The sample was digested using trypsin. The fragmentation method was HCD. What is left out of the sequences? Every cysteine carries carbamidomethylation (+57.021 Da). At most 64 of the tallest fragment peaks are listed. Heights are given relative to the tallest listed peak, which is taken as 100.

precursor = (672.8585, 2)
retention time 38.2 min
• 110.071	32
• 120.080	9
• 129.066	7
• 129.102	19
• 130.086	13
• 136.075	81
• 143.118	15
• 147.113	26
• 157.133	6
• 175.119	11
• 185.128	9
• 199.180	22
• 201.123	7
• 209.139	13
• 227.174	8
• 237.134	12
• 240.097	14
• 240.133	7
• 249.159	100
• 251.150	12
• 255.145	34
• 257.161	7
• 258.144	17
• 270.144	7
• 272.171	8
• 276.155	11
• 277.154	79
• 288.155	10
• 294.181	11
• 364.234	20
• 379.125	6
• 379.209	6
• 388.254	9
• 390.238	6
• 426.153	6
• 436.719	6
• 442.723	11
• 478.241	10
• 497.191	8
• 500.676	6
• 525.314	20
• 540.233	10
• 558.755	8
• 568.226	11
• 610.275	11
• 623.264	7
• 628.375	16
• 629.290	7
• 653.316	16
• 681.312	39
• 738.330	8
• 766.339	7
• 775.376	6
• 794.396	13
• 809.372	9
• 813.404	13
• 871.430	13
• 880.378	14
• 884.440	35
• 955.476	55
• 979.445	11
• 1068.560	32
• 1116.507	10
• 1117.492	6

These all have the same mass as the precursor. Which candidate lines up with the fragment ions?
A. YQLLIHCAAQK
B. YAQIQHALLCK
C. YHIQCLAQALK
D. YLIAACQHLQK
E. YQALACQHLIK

Select D (YLIAACQHLQK).

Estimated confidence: near certain
Ions assigned: 110.071 = imm H; 129.102 = y1-H2O; 130.086 = y1-NH3; 136.075 = imm Y; 147.113 = y1; 157.133 = int IA-CO; 185.128 = int IA; 199.180 = int LI-CO; 227.174 = int LI; 249.159 = a2; 251.150 = int HL; 257.161 = y2-H2O; 258.144 = y2-NH3; 277.154 = b2; 379.209 = int QHL; 388.254 = y3; 390.238 = b3; 426.153 = int CQH; 442.723 = y7²⁺; 478.241 = y8²⁺; 497.191 = int ACQH; 525.314 = y4; 813.404 = y6; 884.440 = y7; 955.476 = y8; 1068.560 = y9